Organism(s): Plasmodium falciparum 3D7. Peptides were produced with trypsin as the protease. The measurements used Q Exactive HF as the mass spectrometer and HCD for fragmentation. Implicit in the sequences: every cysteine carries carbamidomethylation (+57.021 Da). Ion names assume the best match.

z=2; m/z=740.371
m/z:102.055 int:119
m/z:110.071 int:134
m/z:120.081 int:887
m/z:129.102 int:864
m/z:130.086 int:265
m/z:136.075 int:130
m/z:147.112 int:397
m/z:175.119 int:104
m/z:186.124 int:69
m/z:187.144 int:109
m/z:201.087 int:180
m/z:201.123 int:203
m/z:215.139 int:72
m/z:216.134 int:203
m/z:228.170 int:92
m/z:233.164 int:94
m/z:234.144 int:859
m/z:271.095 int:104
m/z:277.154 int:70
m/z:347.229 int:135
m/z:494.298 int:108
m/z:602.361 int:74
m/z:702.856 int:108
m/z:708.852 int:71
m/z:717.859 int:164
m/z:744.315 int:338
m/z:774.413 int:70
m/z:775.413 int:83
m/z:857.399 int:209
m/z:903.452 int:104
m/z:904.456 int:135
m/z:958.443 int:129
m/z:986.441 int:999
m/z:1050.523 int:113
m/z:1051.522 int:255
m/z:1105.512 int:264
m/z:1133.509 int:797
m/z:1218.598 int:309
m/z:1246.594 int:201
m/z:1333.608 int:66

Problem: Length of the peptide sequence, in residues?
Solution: 12 amino acid residues.

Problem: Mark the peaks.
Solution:
mz,ion
102.055,immonium E
120.081,immonium F
129.102,y1-H2O+
130.086,y1-NH3+
147.112,y1+
201.123,a2+
216.134,y2-H2O+
234.144,y2+
347.229,y3+
494.298,y4+
744.315,b6+
857.399,b7+
958.443,a8+
986.441,b8+
1105.512,a9+
1133.509,b9+
1218.598,a10+
1246.594,b10+

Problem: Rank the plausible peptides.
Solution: DIDREDIEFISK (0.99)

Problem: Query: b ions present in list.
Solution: b6, b7, b8, b9 and b10.

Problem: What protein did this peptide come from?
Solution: T-complex protein 1 subunit delta (PF3D7_1357800, C0H5I7), residues 319 to 330.

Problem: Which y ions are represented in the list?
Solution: y1, y2, y3 and y4.

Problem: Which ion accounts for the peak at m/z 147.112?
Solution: Peak at m/z 147.112, assigned y1+: the last residue (K), charge 1+.